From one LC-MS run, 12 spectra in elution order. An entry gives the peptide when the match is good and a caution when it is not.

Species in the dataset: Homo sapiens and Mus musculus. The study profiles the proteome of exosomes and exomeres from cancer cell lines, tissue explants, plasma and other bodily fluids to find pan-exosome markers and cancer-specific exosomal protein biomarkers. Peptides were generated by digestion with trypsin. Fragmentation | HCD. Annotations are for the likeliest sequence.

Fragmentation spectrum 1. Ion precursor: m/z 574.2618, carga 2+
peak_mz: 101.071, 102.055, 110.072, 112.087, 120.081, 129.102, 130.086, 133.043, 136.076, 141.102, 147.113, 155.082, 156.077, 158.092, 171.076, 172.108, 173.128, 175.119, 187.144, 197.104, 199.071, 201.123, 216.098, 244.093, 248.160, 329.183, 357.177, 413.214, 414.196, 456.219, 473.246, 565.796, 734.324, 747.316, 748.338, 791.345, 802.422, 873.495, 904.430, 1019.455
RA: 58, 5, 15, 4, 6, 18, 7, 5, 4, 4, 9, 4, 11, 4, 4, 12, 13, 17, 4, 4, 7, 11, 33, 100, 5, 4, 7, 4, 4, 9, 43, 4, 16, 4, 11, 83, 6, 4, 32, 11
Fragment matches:
b2 244.093
y8 791.345
a1 101.071
y5 473.246
a2 216.098
y9 904.430
y1 175.119
y7 734.324
y10 1019.455
y5-NH3 456.219
b3 357.177
immonium C(cam) 133.043
internal PG 155.082
a3 329.183
y1-NH3 158.092
immonium R-NH3 112.087
b4 414.196
Proposed sequence: [+57.0215]-ADIGC[+57.0215]TPGSGR (fairly confident)
Precursor mass error: +0.2 ppm
Matched intensity: 71%
Measured neutral mass: 1146.509 Da

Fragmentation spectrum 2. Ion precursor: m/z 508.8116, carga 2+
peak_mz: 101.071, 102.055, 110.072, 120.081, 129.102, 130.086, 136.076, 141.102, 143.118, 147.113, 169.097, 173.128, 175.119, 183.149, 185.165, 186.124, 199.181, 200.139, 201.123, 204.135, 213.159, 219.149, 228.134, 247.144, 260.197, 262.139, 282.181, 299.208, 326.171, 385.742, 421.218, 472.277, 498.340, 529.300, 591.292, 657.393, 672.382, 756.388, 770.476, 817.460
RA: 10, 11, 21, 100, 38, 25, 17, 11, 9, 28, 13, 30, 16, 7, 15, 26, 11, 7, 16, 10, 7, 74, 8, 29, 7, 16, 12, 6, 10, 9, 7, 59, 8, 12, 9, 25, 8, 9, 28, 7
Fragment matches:
immonium F 120.081
a2 219.149
y4 472.277
y1-H2O 129.102
b2 247.144
y1 147.113
y6 770.476
y1-NH3 130.086
y5 657.393
y2 262.139
internal VI-CO 185.165
internal PID 326.171
y6^2 385.742
internal VI 213.159
internal IK[+57.0215] 299.208
Proposed sequence: FVIK[+57.0215]PIDK (leaning)
Measured neutral mass: 1015.609 Da

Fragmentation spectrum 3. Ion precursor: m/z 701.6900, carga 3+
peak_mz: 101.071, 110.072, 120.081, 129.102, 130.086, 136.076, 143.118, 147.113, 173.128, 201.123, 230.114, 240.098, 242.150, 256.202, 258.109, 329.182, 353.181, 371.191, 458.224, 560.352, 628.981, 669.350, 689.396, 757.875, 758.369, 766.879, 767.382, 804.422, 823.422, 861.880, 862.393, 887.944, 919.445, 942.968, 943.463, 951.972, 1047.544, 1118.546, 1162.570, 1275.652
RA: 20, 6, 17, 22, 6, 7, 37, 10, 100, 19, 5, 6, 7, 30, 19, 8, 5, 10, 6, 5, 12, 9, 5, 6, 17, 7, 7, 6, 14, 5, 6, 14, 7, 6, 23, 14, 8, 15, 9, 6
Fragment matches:
a2 173.128
y15-NH3^2 943.463
y1-H2O 129.102
immonium Q 101.071
internal QE 258.109
b2 201.123
y12-NH3^2 758.369
y13^2 823.422
y14^2 887.944
y15^2 951.972
internal IQE 371.191
y1 147.113
y9 1162.570
y8 1047.544
b3 329.182
y7 919.445
y12^2+i 767.382
internal IQ 242.150
y12^2 766.879
y12-H2O^2 757.875
y6 804.422
internal QE-H2O 240.098
y15-H2O^2 942.968
b4 458.224
y1-NH3 130.086
y10 1275.652
internal IQE-H2O 353.181
y5 689.396
internal QE-CO 230.114
Proposed sequence: SIQEIQELDKDDE[+57.0215]SLRK (doubtful)
Measured neutral mass: 2102.048 Da

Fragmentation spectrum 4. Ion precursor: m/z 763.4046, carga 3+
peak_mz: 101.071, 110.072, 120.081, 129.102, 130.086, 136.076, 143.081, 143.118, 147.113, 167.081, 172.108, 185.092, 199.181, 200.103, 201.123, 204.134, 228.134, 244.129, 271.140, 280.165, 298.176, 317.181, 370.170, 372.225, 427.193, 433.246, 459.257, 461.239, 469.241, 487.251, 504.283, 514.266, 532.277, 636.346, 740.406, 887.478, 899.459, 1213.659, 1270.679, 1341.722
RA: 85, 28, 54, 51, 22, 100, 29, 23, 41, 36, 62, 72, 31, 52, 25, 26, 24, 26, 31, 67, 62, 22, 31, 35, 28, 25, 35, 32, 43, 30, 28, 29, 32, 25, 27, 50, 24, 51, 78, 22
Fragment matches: no ion series assigned
Proposed sequence: none found
Measured neutral mass: 2287.192 Da

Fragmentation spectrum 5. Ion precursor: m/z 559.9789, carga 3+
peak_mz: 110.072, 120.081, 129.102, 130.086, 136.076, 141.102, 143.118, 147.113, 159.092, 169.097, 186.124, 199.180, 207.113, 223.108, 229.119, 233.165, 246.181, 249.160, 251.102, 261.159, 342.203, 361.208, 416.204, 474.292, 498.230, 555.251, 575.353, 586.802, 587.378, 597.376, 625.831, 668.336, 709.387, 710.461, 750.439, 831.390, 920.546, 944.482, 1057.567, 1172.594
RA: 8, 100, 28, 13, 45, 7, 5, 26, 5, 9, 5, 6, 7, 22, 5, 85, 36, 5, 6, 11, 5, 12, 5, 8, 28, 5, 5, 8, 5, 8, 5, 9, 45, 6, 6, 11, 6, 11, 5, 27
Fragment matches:
immonium F 120.081
a2 233.165
immonium Y 136.076
y12^2 709.387
y2 246.181
internal PREN[+0.9840] 498.230
y1-H2O 129.102
y1 147.113
y1-NH3 130.086
y3 361.208
b2 261.159
internal PREN[+0.9840]GI 668.336
y4 474.292
y8 920.546
y6 750.439
y5 587.378
internal ID 229.119
internal PREN[+0.9840]G 555.251
internal LID 342.203
Proposed sequence: FIPREN[+0.9840]GIYLIDVK (leaning) or FIPR[+0.9840]ENGIYLIDVK (doubtful)
Measured neutral mass: 1676.915 Da

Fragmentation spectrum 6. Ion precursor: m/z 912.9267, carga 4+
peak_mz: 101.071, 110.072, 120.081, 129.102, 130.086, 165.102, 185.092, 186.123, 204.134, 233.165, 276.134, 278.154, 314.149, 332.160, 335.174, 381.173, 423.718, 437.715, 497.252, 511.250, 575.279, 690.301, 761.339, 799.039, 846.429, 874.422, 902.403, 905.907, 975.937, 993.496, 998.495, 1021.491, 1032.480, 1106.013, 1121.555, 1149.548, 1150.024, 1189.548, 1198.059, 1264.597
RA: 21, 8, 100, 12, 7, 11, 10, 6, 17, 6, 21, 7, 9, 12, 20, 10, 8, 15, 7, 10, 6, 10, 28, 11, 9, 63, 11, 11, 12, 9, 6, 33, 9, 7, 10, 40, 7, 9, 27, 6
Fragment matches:
immonium Q 101.071
y1-H2O 129.102
immonium H 110.072
y2 278.154
y1-NH3 130.086
Proposed sequence: MDVMTTIAVASNNTQC[+57.0215]VNLDAQDTHM[+15.9949]HVKEMK (doubtful) or YSAIIDSDNVESGLNNYAEN[+0.9840]ILTLAGSQQTDSDK selected as M+2 (doubtful) or YSAIIDSDNVESGLN[+0.9840]NYAENILTLAGSQQTDSDK selected as M+2 (doubtful) or YSAIIDSDNVESGLNN[+0.9840]YAENILTLAGSQQTDSDK selected as M+2 (doubtful)
Measured neutral mass: 3647.678 Da

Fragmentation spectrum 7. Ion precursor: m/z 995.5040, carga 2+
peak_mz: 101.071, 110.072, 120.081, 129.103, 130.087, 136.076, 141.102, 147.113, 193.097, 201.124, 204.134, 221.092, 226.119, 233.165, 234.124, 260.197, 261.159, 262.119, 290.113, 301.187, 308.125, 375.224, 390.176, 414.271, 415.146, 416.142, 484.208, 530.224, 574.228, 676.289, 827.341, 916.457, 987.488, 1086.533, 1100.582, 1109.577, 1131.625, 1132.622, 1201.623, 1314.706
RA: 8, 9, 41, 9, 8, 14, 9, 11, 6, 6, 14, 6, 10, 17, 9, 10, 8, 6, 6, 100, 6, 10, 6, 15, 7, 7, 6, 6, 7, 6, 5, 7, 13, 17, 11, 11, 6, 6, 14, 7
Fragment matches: no ion series assigned
Proposed sequence: none found
Measured neutral mass: 1988.993 Da

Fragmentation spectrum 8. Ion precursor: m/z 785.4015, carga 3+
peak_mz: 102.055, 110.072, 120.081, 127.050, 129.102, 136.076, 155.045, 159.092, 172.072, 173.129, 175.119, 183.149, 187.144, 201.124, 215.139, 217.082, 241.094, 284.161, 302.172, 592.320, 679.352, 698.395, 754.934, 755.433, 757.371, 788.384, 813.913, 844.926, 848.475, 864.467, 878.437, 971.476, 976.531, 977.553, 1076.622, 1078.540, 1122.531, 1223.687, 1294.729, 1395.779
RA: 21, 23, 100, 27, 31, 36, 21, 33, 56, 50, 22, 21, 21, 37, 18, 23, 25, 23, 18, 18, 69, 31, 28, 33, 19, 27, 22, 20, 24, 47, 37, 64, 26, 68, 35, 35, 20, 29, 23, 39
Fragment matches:
immonium F 120.081
y6 679.352
y8 977.553
b2 172.072
y7 864.467
y12 1395.779
y9 1076.622
y13^2+i 755.433
immonium W 159.092
y12^2 698.395
y10 1223.687
y13^2 754.934
b3-H2O 241.094
internal SE 217.082
y11 1294.729
y1 175.119
b2-NH3 155.045
internal LT-CO 187.144
immonium E 102.055
y5 592.320
internal LT 215.139
Proposed sequence: GNSEGNTWLTAFVLK[+57.0215]SFAQAR (fairly confident)
Precursor mass error: +0.5 ppm
Matched intensity: 58%
Measured neutral mass: 2353.183 Da

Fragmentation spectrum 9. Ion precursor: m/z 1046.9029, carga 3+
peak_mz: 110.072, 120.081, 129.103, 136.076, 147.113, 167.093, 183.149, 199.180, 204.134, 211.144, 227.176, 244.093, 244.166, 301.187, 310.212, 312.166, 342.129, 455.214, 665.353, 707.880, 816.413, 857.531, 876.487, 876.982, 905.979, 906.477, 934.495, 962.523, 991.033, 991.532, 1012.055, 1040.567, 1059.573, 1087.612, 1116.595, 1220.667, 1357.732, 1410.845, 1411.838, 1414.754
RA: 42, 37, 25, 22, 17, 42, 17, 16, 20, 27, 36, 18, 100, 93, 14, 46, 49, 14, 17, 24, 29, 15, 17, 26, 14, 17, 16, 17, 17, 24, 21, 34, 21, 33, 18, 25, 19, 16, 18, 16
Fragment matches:
y2 244.166
internal EDP 342.129
immonium H 110.072
immonium F 120.081
b17^2 1040.567
b10 1220.667
y1-H2O 129.103
b16^2+i 991.532
b11^2 707.880
immonium Y 136.076
y9 1059.573
y1 147.113
b16^2 991.033
y8 962.523
b11 1414.754
b15^2 934.495
b7 857.531
internal LVP 310.212
Proposed sequence: FRIVLLDESFH[+57.0215]PLNELVPLVYVEDPK (doubtful)
Measured neutral mass: 3137.687 Da

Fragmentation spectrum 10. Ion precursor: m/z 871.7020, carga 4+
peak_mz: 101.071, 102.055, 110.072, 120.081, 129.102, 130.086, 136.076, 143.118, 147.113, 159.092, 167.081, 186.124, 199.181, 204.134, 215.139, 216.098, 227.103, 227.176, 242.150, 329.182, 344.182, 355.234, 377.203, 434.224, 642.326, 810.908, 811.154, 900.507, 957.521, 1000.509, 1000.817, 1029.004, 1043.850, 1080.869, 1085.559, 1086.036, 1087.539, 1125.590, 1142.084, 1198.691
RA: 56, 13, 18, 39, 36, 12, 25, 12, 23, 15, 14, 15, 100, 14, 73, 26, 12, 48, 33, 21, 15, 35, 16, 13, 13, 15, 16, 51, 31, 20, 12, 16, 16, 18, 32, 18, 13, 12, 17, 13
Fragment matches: no ion series assigned
Proposed sequence: no confident match
Measured neutral mass: 3482.779 Da

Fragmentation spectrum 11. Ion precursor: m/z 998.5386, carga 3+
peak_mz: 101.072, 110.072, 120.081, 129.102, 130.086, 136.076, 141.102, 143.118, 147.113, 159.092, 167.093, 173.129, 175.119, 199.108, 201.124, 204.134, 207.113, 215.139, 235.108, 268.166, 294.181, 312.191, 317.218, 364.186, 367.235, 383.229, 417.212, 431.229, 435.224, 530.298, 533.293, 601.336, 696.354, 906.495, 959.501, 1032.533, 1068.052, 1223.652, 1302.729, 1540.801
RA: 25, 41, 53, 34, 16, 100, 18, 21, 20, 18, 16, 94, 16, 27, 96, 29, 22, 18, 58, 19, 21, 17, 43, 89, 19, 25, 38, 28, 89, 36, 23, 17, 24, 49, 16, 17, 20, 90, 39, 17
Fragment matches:
immonium Y 136.076
b2 201.124
a2 173.129
y21^2 1223.652
b3 364.186
b4 435.224
internal YA 235.108
immonium F 120.081
y7 906.495
immonium H 110.072
y11 1302.729
b4-H2O 417.212
b5-H2O 530.298
y1-H2O 129.102
internal PT 199.108
internal ALPT 383.229
y5 696.354
y4 533.293
internal YA-CO 207.113
internal LPT-H2O 294.181
y1 147.113
y18^2 1068.052
internal TI 215.139
internal LPT 312.191
internal PTIAFA 601.336
y17^2 1032.533
y1-NH3 130.086
Proposed sequence: TVYALPTIAFAFVC[+57.0215]HPSVLPIYSE[+57.0215]LK (doubtful) or TVYALPTIAFAFVC[+57.0215]HPSVLPIYSELK[+57.0215] (doubtful)
Measured neutral mass: 2992.594 Da

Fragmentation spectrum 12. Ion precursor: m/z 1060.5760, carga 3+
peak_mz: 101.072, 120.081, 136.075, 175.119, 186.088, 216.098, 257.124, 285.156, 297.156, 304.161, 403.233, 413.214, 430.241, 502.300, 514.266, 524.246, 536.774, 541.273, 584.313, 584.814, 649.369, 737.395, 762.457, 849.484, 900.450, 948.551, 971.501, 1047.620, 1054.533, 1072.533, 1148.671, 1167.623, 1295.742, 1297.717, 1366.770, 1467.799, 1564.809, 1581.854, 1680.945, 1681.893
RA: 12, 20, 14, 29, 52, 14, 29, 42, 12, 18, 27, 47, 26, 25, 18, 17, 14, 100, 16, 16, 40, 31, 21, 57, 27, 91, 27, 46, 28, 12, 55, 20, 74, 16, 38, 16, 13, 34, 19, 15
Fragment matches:
b5 541.273
y8 948.551
y11 1295.742
y7 849.484
y10 1148.671
b2 186.088
b4 413.214
y9 1047.620
b3 285.156
y5 649.369
y12 1366.770
y14 1581.854
b7 737.395
y1 175.119
internal QQ 257.124
b10-H2O 1054.533
y3 403.233
b8 900.450
b9 971.501
y4 502.300
y6 762.457
immonium F 120.081
b11-H2O 1167.623
y15 1680.945
y2 304.161
b5-NH3 524.246
y13 1467.799
immonium Y 136.075
internal NT 216.098
a1 101.072
b10 1072.533
Proposed sequence: [+57.0215]-AGVQQPVYATIGSGIVNTAFTVVSLFVVER (leaning)
Measured neutral mass: 3178.706 Da